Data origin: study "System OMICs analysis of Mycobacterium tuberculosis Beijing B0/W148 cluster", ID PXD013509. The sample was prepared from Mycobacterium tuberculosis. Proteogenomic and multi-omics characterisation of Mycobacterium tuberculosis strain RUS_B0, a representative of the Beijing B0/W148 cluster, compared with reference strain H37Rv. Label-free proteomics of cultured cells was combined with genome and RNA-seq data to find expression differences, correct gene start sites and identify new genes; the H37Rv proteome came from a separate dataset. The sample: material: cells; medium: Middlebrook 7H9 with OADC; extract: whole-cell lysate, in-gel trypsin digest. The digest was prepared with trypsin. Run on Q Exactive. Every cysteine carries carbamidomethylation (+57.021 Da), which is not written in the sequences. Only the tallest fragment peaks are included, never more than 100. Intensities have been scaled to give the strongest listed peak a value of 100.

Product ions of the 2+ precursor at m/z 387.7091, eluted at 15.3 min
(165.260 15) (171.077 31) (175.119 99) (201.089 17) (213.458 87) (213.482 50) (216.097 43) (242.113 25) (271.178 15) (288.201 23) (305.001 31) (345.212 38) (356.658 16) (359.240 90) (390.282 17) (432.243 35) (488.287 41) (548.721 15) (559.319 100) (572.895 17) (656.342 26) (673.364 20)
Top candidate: TNAEALR
Match probability: 99%
Chemical formula: C31H55N11O12
Precursor mass error: +0.6 ppm
Explained intensity: 54%
Protein: Cytochrome c oxidase subunit 2 (ctaC, P9WP69)
Residues: 330-336
Order not shown by the fragments: none
Annotation: [(175.119, "y1"), (216.097, "b2"), (271.178, "y2-NH3"), (288.201, "y2"), (359.240, "y3"), (488.287, "y4"), (559.319, "y5"), (656.342, "y6-NH3"), (673.364, "y6")]